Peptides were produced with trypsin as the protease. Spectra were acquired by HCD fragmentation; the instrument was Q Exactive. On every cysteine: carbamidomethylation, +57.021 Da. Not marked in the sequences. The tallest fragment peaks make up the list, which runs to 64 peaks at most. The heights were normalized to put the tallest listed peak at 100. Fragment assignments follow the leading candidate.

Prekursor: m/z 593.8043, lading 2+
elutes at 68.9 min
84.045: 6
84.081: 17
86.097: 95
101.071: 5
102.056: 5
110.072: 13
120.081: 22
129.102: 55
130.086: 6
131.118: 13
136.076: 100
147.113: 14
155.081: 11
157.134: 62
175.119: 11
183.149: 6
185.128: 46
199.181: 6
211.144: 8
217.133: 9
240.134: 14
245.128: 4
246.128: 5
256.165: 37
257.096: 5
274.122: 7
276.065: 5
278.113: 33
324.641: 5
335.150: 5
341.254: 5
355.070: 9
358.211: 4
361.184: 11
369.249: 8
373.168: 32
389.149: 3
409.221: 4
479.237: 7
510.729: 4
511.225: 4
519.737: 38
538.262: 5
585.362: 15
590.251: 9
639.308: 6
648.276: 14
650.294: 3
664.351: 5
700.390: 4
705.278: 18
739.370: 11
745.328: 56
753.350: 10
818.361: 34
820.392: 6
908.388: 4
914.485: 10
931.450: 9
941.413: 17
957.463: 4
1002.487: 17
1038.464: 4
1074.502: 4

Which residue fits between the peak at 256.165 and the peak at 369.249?
The gap comes to 113.084. The residue that fits is leucine or isoleucine (L/I), residue mass 113.084.

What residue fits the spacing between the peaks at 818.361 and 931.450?
The interval measures 113.089 and matches leucine or isoleucine (L/I), residue mass 113.084.

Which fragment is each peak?
mz,ion
175.12,y1 +R
361.18,y3 +GE
590.25,y5 +ND
705.28,y6 +D
818.36,y7 +L
931.45,y8 +I
1002.49,y9 +A
185.13,b2 +AI
256.17,b3 +A
369.25,b4 +I
157.13,a2
341.25,a4
84.05,immonium E-H2O
86.10,immonium L/I
102.06,immonium E

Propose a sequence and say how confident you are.
AIAILDNDGER
P(correct): 99%
Also possible: -

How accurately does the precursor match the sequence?
The calculated m/z equals 593.8068; accordingly, the error equals -4.1 ppm.

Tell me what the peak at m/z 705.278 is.
The ion at m/z 705.278 is y6, corresponding to the last 6 residues (DNDGER), charge 1+.